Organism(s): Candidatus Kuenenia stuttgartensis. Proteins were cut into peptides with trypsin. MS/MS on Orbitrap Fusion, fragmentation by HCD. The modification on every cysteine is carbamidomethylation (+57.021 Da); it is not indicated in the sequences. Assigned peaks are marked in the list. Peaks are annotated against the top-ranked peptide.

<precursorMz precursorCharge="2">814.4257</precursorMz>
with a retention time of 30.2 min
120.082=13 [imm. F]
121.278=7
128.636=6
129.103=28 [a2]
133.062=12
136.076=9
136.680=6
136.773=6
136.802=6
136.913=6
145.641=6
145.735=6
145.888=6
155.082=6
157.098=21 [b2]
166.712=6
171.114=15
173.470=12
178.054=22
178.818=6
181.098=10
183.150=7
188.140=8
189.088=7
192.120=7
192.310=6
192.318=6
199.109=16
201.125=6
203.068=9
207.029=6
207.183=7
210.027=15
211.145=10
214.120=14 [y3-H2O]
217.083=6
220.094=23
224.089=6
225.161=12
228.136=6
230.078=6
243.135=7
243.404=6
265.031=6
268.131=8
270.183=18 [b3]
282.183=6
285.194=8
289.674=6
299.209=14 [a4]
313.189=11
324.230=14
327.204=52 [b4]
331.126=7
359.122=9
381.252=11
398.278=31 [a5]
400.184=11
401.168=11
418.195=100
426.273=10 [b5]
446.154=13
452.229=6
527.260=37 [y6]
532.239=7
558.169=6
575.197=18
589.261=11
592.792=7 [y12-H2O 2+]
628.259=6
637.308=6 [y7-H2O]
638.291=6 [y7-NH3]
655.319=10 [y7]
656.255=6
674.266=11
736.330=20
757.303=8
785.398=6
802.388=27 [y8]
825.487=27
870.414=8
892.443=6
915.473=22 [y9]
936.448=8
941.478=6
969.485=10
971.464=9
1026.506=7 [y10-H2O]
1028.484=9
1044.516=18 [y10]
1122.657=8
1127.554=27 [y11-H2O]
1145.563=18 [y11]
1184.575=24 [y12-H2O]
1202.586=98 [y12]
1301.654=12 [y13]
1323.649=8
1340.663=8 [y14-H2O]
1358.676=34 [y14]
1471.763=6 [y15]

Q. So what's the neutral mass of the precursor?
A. Applying (m/z − 1.00728) × 2 yields 1626.837 Da.

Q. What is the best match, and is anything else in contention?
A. GVLGVGTELFQHGTGVG (confidence 99%)

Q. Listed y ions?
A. y6, y7, y8, y9, y10, y11, y12, y13, y14 and y15.